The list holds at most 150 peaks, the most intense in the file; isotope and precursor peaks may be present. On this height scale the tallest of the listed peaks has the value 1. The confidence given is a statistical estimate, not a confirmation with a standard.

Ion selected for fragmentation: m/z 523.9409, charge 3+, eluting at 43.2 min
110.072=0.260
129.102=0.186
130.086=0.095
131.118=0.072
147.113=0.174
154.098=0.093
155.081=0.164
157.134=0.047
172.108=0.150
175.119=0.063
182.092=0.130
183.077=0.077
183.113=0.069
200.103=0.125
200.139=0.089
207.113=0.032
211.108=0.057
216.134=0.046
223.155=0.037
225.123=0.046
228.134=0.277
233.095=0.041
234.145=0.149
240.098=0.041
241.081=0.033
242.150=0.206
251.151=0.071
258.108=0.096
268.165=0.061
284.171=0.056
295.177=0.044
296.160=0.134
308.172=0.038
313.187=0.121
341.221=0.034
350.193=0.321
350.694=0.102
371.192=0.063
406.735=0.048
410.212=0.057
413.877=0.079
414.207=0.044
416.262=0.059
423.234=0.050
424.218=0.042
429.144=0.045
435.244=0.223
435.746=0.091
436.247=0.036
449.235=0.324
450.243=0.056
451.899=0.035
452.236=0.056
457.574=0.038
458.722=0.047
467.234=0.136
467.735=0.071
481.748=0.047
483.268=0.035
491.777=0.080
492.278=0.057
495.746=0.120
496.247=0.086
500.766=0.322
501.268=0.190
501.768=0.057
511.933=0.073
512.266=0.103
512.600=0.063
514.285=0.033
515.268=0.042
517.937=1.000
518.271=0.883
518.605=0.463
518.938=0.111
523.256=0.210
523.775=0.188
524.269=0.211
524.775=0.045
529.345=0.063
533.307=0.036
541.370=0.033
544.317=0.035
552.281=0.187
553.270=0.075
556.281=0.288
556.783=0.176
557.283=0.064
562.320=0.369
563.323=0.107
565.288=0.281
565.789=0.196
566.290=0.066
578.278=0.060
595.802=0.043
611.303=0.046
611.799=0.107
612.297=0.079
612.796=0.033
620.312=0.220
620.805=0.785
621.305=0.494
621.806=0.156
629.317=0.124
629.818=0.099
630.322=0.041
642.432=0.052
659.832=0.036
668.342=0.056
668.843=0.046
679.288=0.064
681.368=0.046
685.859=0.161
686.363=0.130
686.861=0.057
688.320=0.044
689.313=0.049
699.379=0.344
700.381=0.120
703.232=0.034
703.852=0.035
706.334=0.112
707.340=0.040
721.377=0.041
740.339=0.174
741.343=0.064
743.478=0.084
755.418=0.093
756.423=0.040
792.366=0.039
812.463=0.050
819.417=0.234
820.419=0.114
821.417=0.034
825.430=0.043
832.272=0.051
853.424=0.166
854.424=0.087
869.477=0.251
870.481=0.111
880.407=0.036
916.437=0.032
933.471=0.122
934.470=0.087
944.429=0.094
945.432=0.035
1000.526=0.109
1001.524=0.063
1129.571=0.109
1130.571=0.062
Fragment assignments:
* 147.113 = y1
* 234.145 = y2
* 449.235 = y4
* 225.123 = y4++
* 562.320 = y5
* 699.379 = y6
* 350.193 = y6++
* 812.463 = y7
* 406.735 = y7++
* 869.477 = y8
* 435.244 = y8++
* 1000.526 = y9
* 500.766 = y9++
* 1129.571 = y10
* 565.288 = y10++
* 629.317 = y11++
* 685.859 = y12++
* 457.574 = y12+++
* 721.377 = y13++
* 200.103 = b2
* 313.187 = b3
* 129.102 = y1-H2O
* 130.086 = y1-NH3
* 216.134 = y2-H2O
* 681.368 = y6-H2O
* 556.281 = y10-H2O++
* 620.312 = y11-H2O++
* 620.805 = y11-NH3++
* 182.092 = b2-H2O
* 183.077 = b2-NH3
* 295.177 = b3-H2O
* 296.160 = b3-NH3
* 423.234 = b4-H2O
* 424.218 = b4-NH3
* 552.281 = b5-H2O
* 740.339 = b7-H2O
* 853.424 = b8-H2O
* 495.746 = b9-H2O++
* 595.802 = b11-H2O++
* 659.832 = b12-H2O++
* 172.108 = a2
* 517.937 = p-H2O+++
* 223.155 = internal LH-CO
* 240.098 = internal QE-H2O
* 242.150 = internal LQ
* 251.151 = internal LH
* 258.108 = internal QE
* 308.172 = internal GLH
* 371.192 = internal LQE
* 110.072 = imm H
* 350.694 = y6++ isotope
* 435.746 = y8++ isotope
* 436.247 = y8++ 2nd isotope
* 450.243 = y4 isotope
* 496.247 = b9-H2O++ isotope
* 501.268 = y9++ isotope
* 501.768 = y9++ 2nd isotope
* 518.271 = p-H2O+++ isotope
* 518.605 = p-H2O+++ 2nd isotope
* 518.938 = p-H2O+++ 3rd isotope
* 556.783 = y10-H2O++ isotope
* 557.283 = y10-H2O++ 2nd isotope
* 563.323 = y5 isotope
* 565.789 = y10++ isotope
* 566.290 = y10++ 2nd isotope
* 621.305 = y11-NH3++ isotope
* 621.806 = y11-NH3++ 2nd isotope
* 629.818 = y11++ isotope
* 630.322 = y11++ 2nd isotope
* 686.363 = y12++ isotope
* 686.861 = y12++ 2nd isotope
* 700.381 = y6 isotope
* 741.343 = b7-H2O isotope
* 854.424 = b8-H2O isotope
* 870.481 = y8 isotope
* 1001.524 = y9 isotope
* 1130.571 = y10 isotope
Peptide: QALQEMGLHLSQSK [99%]
PTMs: none | Molecular formula: C66H112N20O22S | Calculated monoisotopic mass: 1568.7981 Da | Mass error: +1.8 ppm | Intensity explained: 71% | Backbone bonds with an ion: 12 of 13 | Species: Homo sapiens

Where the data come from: This sample is of Homo sapiens origin. Dissociation method: HCD.